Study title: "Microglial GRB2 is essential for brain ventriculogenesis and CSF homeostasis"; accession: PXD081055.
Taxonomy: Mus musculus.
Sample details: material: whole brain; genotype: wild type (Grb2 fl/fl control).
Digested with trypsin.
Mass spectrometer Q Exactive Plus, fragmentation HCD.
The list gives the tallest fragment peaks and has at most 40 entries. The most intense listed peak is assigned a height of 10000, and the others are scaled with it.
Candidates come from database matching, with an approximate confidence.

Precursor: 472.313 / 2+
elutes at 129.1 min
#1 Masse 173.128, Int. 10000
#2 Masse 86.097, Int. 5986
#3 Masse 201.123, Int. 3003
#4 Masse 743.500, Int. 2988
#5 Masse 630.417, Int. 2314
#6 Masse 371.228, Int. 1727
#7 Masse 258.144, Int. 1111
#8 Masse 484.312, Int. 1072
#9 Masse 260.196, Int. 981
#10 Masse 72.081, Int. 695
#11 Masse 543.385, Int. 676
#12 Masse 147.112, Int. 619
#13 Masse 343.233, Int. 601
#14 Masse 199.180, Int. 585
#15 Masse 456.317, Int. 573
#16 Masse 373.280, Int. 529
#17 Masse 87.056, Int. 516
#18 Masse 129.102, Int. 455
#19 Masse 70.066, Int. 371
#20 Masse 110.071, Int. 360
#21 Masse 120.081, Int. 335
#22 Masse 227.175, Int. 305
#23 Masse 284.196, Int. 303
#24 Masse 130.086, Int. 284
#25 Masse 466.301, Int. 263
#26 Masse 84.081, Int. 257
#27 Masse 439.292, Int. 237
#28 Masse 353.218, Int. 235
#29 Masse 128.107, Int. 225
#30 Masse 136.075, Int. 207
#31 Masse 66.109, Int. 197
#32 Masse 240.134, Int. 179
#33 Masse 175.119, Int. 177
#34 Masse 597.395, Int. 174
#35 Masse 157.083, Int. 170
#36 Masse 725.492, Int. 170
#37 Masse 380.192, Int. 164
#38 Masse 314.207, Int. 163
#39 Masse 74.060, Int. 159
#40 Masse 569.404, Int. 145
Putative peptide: SLLSGLLIK (prob. 98%)
Theoretical neutral mass: 942.6114 Da | Intensity explained: 83% | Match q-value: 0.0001 | Observed mass: 942.611 Da | Stretches of unproven order: S1-L2, G5-L6
Annotated peaks:
#1 Masse 173.128, Int. 10000 = a2+
#2 Masse 86.097, Int. 5986 = immonium L/I
#3 Masse 201.123, Int. 3003 = b2+
#4 Masse 743.500, Int. 2988 = y7+
#5 Masse 630.417, Int. 2314 = y6+
#6 Masse 371.228, Int. 1727 = internal LLSG
#7 Masse 258.144, Int. 1111 = internal LSG
#8 Masse 484.312, Int. 1072 = ?
#9 Masse 260.196, Int. 981 = y2+
#10 Masse 72.081, Int. 695 = ?
#11 Masse 543.385, Int. 676 = y5+
#12 Masse 147.112, Int. 619 = y1+
#13 Masse 343.233, Int. 601 = ?
#14 Masse 199.180, Int. 585 = internal LL-CO
#15 Masse 456.317, Int. 573 = ?
#16 Masse 373.280, Int. 529 = y3+
#17 Masse 87.056, Int. 516 = ?
#18 Masse 129.102, Int. 455 = y1-H2O+
#19 Masse 70.066, Int. 371 = ?
#20 Masse 110.071, Int. 360 = ?
#21 Masse 120.081, Int. 335 = ?
#22 Masse 227.175, Int. 305 = internal LL
#23 Masse 284.196, Int. 303 = internal GLL
#24 Masse 130.086, Int. 284 = y1-NH3+
#25 Masse 466.301, Int. 263 = ?
#26 Masse 84.081, Int. 257 = immonium K-NH3
#27 Masse 439.292, Int. 237 = ?
#28 Masse 353.218, Int. 235 = ?
#29 Masse 128.107, Int. 225 = ?
#30 Masse 136.075, Int. 207 = ?
#31 Masse 66.109, Int. 197 = ?
#32 Masse 240.134, Int. 179 = internal LSG-H2O
#33 Masse 175.119, Int. 177 = ?
#34 Masse 597.395, Int. 174 = ?
#35 Masse 157.083, Int. 170 = ?
#36 Masse 725.492, Int. 170 = y7-H2O+
#37 Masse 380.192, Int. 164 = ?
#38 Masse 314.207, Int. 163 = b3+
#39 Masse 74.060, Int. 159 = ?
#40 Masse 569.404, Int. 145 = ?